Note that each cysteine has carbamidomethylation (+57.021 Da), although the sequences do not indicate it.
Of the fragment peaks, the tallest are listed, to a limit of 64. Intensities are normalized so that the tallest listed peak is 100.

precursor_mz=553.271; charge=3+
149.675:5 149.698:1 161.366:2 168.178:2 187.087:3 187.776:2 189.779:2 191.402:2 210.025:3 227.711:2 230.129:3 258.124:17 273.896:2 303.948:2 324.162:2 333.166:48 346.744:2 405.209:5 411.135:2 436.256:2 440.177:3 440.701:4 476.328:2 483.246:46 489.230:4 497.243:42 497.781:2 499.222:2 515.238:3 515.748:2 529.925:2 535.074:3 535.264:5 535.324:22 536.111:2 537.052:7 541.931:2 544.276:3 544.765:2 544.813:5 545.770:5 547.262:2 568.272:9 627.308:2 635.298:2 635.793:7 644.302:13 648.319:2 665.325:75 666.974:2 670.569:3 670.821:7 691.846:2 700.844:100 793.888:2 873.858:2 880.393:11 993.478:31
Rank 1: AWLQEHDIPYTER, 99%
Formula: C75H108N20O23
Calculated mass: 1656.7896 Da
Intensity explained: 70%
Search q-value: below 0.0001
Protein match: Global transcriptional regulator Spx (spx, P60378)
Species: Staphylococcus aureus
Measured neutral mass: 1656.791 Da
Fragment assignments: [(230.129, "a2"), (258.124, "b2"), (324.162, "y5-H2O 2+"), (333.166, "y5 2+"), (405.209, "y3"), (440.701, "b7 2+"), (497.243, "b8 2+"), (515.748, "y8 2+"), (545.770, "b9 2+"), (547.262, "precursor-H2O 3+"), (568.272, "y4"), (635.298, "y10-H2O 2+"), (635.793, "y10-NH3 2+"), (644.302, "y10 2+"), (665.325, "y5"), (700.844, "y11 2+"), (793.888, "y12 2+"), (880.393, "b7"), (993.478, "b8")]

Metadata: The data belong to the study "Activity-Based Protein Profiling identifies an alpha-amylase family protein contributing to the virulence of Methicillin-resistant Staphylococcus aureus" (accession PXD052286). The sample originates from Staphylococcus aureus. Activity-based protein profiling was used to find active retaining glycosidases in methicillin-resistant Staphylococcus aureus as possible drug targets. Live USA300 JE2 cells were labelled with a cocktail of three biotinylated glycosidase probes or with DMSO vehicle, in three biological replicates, and the probe-bound proteins were enriched on streptavidin and identified by LC-MS/MS. Candidate enzymes were then tested by CRISPRi silencing for growth, biofilm formation and virulence. Recorded for this sample: strain: USA300 JE2; material: cells; medium: tryptic soy agar with 100 mM MgCl2; time: 24 h growth; extract: streptavidin enrichment of probe-labelled proteins. The proteins underwent trypsin digestion. Fragmentation: CID; instrument: LTQ Orbitrap.